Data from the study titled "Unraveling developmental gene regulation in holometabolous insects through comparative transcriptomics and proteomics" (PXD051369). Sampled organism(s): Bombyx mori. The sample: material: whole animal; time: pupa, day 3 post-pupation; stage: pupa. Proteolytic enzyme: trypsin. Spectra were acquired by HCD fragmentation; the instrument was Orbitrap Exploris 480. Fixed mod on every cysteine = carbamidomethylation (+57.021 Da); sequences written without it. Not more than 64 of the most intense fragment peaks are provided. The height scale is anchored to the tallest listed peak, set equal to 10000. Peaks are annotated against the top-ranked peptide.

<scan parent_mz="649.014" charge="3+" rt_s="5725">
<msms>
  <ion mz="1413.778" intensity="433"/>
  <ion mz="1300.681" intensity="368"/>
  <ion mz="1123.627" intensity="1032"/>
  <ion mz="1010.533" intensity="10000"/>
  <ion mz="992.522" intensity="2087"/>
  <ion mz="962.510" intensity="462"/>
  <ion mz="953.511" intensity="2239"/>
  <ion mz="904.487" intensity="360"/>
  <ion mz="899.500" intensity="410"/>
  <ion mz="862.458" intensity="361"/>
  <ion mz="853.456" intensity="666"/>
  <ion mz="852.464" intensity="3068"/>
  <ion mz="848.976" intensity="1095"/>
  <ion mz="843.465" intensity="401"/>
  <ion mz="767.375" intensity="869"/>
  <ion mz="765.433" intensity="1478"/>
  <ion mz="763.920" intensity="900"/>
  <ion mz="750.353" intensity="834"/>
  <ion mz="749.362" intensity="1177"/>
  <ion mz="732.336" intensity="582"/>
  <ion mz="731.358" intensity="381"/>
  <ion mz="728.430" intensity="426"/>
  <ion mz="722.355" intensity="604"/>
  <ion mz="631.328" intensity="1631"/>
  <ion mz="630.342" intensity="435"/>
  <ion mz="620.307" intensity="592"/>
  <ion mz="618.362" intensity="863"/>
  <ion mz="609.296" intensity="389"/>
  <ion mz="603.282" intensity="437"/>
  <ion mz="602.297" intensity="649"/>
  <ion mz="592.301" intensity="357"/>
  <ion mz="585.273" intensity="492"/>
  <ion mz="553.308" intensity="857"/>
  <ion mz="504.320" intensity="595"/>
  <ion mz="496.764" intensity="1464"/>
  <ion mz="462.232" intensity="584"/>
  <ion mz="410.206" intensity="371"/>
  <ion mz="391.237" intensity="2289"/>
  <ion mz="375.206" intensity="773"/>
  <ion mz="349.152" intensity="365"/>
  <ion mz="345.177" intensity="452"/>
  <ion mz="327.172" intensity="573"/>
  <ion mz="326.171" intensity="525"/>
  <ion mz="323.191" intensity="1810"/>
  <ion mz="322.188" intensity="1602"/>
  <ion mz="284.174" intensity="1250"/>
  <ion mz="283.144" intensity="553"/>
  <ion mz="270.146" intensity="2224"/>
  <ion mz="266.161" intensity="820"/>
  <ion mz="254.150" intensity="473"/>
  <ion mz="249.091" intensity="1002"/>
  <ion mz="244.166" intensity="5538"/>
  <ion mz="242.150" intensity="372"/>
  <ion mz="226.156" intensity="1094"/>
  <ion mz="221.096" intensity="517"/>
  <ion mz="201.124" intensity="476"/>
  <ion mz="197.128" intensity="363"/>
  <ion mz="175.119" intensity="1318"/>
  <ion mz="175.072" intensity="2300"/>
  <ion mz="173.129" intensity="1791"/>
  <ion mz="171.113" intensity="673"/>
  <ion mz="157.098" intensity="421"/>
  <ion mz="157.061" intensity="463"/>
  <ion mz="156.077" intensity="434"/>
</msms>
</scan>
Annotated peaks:
m/z 284.174: y(2)+ +HK
m/z 843.465: y(7)+
m/z 763.920: y(13)++
m/z 848.976: y(15)++ +GI
m/z 899.500: y(16)++ +T
m/z 249.091: b(2)+ +M[Oxidation]T
m/z 609.296: b(11)++
m/z 266.161: y(2)-H2O+
m/z 221.096: a(2)+
Candidate peptides: {"M[Oxidation]TGIADRLDIDFAIIHK": "90%"}
Modifications: oxidation on M1
Chemical formula: C86H141N23O26S
Calculated monoisotopic mass: 1944.0139 Da
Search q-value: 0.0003
Probable second peptide in the scan: SSIGTSFNLFPK (2+), giving b(2)+ 175.072, y(2)+ 244.166, b(4)+ 345.177, y(3)+ 391.237, y(4)+ 504.320, y(5)+ 618.362, y(6)+ 765.433, y(7)+ 852.464, y(8)+ 953.511, y(9)+ 1010.533